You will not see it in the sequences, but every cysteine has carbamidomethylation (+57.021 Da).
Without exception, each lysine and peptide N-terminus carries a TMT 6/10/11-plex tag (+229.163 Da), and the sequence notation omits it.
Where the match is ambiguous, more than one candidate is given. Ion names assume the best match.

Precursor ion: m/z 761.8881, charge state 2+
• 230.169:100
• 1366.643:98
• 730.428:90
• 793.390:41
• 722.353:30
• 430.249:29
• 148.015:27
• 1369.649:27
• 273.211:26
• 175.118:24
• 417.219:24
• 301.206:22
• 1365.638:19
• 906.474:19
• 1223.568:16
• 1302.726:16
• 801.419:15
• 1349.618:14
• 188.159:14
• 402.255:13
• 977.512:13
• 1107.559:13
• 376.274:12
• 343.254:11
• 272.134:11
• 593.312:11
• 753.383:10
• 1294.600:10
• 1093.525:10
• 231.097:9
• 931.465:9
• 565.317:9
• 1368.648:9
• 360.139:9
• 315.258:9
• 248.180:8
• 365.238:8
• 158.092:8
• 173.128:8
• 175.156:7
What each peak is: y1-NH3 at 158.092, y1 at 175.118, intact tag at 230.169, y2-NH3 at 272.134, a1 at 273.211, b1 at 301.206, a2 at 402.255, y3 at 417.219, b2 at 430.249, a3 at 565.317, b3 at 593.312, b4 at 722.353, b5 at 793.390, y7 at 801.419, b6 at 906.474, b7 at 977.512, y9 at 1093.525
Putative peptide: AEYEALAEQNR
Confidence: very high, 99%
Mods: only the fixed ones
Elemental formula: C62[13C]4H104N17[15N]O23
Calculated mass: 1521.7626 Da
Mass error: -0.6 ppm
Bonds covered: 9 of 10

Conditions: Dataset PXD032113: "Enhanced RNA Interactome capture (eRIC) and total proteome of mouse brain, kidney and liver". Species of origin: Mus musculus. Cleavage enzyme: trypsin. Spectrometer: Orbitrap Fusion Lumos.